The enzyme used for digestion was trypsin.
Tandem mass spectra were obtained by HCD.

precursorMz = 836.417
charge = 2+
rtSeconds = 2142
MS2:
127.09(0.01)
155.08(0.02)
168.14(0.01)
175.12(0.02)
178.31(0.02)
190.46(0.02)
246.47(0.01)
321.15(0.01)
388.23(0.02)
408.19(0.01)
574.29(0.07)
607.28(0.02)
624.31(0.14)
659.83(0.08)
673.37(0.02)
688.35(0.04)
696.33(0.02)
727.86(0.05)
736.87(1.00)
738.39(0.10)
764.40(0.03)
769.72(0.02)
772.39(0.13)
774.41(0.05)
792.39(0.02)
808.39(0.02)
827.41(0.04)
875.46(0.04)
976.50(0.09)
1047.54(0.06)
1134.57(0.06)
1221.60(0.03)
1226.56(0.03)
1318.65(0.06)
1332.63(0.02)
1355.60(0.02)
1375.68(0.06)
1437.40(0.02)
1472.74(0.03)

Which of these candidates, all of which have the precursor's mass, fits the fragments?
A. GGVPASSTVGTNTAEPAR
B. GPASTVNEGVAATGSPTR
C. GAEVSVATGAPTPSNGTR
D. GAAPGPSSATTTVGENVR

D, sequence GAAPGPSSATTTVGENVR.

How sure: 99%
Annotation: 175.12 is y(1), 388.23 is y(3), 574.29 is y(5), 673.37 is y(6), 774.41 is y(7), 875.46 is y(8), 976.50 is y(9), 1047.54 is y(10), 1134.57 is y(11), 1221.60 is y(12), 1318.65 is y(13), 659.83 is y(13) 2+, 1375.68 is y(14), 688.35 is y(14) 2+, 1472.74 is y(15), 736.87 is y(15) 2+, 772.39 is y(16) 2+, 696.33 is b(9), 727.86 is y(15)-H2O 2+, 607.28 is b(8)-H2O, 827.41 is parent-H2O 2+, 127.09 is int(PG-CO), 155.08 is int(PG)